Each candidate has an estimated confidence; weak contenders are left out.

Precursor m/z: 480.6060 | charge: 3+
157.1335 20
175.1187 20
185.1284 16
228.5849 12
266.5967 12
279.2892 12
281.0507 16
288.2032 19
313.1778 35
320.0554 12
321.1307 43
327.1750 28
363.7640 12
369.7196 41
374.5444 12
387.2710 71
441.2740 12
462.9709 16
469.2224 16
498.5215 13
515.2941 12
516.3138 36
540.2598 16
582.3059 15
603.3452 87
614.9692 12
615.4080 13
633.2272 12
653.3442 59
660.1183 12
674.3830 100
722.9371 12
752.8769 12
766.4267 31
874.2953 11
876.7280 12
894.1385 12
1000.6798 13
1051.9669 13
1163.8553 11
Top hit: ALIHM[Oxidation]ALASEVLR (0.99)
Modifications: oxidation on M5 | Elemental formula: C63H110N18O18S | Precursor error: -0.3 ppm | Share of listed intensity explained: 55% | Protein match: ARID domain-containing protein (CHLRE_12g508050v5, A0A2K3D2T6) | Observed mass: 1438.796 Da
Peak assignments:
mz,ion
674.3830,y6
603.3452,y5
387.2710,y3
653.3442,b6
516.3138,y4
766.4267,b7
327.1750,b6²⁺
175.1187,y1
157.1335,a2
288.2032,y2
185.1284,b2
469.2224,IHM[Oxidation]A internal
582.3059,b5

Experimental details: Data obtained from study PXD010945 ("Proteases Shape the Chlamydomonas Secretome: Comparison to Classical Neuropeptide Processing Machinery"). Derived from Chlamydomonas reinhardtii. Enzyme: trypsin. MS instrument: Orbitrap Fusion.